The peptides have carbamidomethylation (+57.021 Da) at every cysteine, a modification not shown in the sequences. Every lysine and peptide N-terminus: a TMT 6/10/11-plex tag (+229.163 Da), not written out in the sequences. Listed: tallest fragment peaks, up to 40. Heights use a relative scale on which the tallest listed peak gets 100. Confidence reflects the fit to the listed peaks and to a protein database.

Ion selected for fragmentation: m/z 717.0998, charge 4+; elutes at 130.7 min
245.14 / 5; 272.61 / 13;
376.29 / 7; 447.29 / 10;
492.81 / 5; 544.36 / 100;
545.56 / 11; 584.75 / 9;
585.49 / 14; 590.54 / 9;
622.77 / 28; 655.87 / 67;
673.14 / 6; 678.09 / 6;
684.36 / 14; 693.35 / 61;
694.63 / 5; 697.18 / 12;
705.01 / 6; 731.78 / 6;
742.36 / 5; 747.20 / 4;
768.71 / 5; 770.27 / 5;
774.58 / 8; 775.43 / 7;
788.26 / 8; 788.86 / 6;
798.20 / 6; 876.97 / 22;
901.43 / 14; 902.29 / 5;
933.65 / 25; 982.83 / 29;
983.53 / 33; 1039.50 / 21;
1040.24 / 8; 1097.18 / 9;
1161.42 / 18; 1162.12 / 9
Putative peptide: GSAEGS[+79.9663]S[+79.9663]DEEGKLVIDEPAK 0.45; else GS[+79.9663]AEGSS[+79.9663]DEEGKLVIDEPAK 0.35; else GS[+79.9663]AEGS[+79.9663]SDEEGKLVIDEPAK 0.15
Positional isomers that this scan does not fully resolve.
Source protein: Hepatoma-derived growth factor (Hdgf, P51859); Location: 127-146; Organism: Mus musculus
Ion assignments for the first candidate: y1 at 376.29, y2 at 447.29, y3 at 544.36, y3(2+) at 272.61, y5 at 788.26, y6 at 901.43, b6 at 798.20, b12(2+) at 876.97, b13(2+) at 933.65, b14(2+) at 982.83, b15(2+) at 1039.50, b16(2+) at 1097.18, b17(2+) or b18-H3PO4(2+) at 1161.42, y6 isotope at 902.29

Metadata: Origin (species): Mus musculus. Sample details: material: striatum; treatment: L-DOPA; extract: phosphopeptide enrichment (Fe-NTA). Cleavage enzyme: trypsin. Instrument: Orbitrap Fusion (fragmentation by CID). Low-resolution MS/MS; allow 0.5 m/z on fragment masses.